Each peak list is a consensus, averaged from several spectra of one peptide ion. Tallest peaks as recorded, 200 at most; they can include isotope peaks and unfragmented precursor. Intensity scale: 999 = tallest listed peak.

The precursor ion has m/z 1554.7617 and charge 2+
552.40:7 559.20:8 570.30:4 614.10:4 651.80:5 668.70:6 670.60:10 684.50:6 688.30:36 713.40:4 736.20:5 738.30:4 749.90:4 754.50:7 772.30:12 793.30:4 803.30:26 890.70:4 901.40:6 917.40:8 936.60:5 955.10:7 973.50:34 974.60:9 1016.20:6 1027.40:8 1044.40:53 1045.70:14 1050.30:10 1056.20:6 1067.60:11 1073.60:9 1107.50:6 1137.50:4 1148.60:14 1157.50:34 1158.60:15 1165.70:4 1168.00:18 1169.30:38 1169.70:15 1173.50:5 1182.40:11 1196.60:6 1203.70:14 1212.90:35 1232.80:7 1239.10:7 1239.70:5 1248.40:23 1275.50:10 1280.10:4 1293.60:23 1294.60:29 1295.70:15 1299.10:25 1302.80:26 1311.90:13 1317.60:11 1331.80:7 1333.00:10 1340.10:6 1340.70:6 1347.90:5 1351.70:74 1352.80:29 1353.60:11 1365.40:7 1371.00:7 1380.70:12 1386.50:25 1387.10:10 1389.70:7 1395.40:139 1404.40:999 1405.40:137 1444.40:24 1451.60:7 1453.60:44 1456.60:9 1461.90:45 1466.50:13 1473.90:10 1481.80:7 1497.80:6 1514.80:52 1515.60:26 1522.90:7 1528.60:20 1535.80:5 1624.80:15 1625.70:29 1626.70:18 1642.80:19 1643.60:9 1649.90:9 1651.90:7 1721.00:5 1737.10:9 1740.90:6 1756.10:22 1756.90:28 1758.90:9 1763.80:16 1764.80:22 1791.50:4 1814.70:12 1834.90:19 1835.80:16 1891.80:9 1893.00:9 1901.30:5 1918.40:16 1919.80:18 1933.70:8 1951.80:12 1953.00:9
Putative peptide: SVDPNTASPYASYLQYGHIAGIDEILEGK (prob. 99%)
Molecular formula: C139H210N34O47
Calculated mass: 3107.5088 Da
Bond coverage: 11 of 28
Protein's organism: Escherichia coli
Fragment matches:
- 688.30: y6+
- 803.30: y7+
- 973.50: y9+
- 974.60: y9+ isotope
- 1044.40: y10+
- 1157.50: y11+
- 1158.60: y11+ isotope
- 1169.30: y21++
- 1294.60: y12+
- 1295.70: y12+ isotope
- 1351.70: y13+
- 1352.80: y13+ isotope
- 1395.40: y26-H2O++
- 1404.40: y26++
- 1461.90: y27++
- 1514.80: y14+
- 1625.70: y15-NH3+
- 1626.70: y15-NH3+ isotope

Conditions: The sample is from Escherichia coli. Fragmentation method: CID. MS2 resolution: low (0.5 m/z tolerance).